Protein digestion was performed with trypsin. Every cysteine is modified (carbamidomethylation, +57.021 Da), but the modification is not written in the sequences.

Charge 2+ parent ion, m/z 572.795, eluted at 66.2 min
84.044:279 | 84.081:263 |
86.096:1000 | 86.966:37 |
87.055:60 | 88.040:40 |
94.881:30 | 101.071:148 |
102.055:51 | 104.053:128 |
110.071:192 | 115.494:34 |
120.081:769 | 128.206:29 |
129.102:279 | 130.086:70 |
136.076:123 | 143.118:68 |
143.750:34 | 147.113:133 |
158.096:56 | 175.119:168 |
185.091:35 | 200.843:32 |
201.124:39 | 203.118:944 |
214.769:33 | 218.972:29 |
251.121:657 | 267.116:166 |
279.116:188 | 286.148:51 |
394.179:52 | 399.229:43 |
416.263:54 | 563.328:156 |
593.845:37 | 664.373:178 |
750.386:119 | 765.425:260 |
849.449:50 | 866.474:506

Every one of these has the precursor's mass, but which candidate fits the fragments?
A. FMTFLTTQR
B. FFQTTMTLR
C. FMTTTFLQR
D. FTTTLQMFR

C

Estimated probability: 99%
Annotation: 84.044 Q-NH3 immonium, 86.096 L/I immonium, 101.071 Q immonium, 104.053 M immonium, 120.081 F immonium, 175.119 y1, 251.121 a2, 279.116 b2, 286.148 y2-NH3, 399.229 y3-NH3, 416.263 y3, 563.328 y4, 664.373 y5, 765.425 y6, 849.449 y7-NH3, 866.474 y7